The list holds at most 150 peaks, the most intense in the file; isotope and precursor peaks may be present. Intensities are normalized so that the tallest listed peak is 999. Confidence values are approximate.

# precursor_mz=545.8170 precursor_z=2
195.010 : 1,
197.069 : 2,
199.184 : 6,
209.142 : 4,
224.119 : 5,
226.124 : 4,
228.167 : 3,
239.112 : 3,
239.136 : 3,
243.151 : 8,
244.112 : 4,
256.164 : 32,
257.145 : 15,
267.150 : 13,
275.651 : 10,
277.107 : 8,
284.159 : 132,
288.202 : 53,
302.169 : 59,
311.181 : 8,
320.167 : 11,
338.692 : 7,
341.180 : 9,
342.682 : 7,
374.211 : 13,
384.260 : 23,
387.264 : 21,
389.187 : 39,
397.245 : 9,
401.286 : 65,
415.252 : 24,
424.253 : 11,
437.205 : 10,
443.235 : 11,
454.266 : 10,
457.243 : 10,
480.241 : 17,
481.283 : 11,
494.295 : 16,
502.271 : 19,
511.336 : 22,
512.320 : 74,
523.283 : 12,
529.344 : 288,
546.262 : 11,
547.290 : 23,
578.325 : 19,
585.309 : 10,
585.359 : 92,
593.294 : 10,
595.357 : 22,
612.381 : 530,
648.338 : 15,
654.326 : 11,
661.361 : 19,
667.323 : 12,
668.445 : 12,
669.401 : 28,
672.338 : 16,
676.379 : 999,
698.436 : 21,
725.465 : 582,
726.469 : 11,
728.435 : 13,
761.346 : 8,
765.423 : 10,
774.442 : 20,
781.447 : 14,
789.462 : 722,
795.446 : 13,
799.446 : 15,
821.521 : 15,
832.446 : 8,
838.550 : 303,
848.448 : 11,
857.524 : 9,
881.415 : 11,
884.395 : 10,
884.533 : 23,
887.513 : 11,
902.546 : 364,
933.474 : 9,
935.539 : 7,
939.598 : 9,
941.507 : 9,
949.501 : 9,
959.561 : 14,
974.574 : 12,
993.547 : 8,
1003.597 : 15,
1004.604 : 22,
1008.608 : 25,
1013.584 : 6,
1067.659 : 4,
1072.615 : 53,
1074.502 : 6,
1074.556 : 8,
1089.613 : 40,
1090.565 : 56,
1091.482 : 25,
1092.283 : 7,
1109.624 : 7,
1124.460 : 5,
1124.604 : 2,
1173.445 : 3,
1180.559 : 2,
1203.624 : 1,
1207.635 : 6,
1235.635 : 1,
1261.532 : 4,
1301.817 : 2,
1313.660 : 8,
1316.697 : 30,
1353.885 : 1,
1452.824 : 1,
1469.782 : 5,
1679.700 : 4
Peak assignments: 288.202 is y2 +LR | 401.286 is y3 +L | 529.344 is y4 +Q | 676.379 is y5 +M(ox) | 338.692 is y5(2+) | 789.462 is y6 +I | 902.546 is y7 +L | 1003.597 is y8 +T | 302.169 is b3 +STL | 415.252 is b4 +I | 384.260 is y3-17 | 511.336 is y4-18 | 512.320 is y4-17 | 612.381 is y5-64 | 725.465 is y6-64 | 838.550 is y7-64 | 939.598 is y8-64 | 284.159 is b3-18 | 397.245 is b4-18 | 672.338 is b6-18 | 374.211 is int(LIM(ox)) | 389.187 is int(IM(ox)Q) | 502.271 is int(LIM(ox)Q) | 726.469 is y6-64 13C
Rank 1: STLIM(ox)QLLR - very strong, 99%
Mods: oxidation on M5
Formula: C47H87N13O14S
Intensity explained: 79%
Observed mass: 1089.619 Da
Residues the ladder does not order: L8-R9

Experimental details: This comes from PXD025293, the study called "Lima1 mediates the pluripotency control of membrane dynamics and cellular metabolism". organism=Mus musculus. Sample details: treatment: proximity-dependent biotinylation of Lima1 interactors; extract: anti-biotin antibody enrichment of biotinylated peptides. Protease used: trypsin. Tandem mass spectra were obtained on timsTOF Pro. Where isotope peaks gave a fragment's charge, it was converted to its singly charged m/z.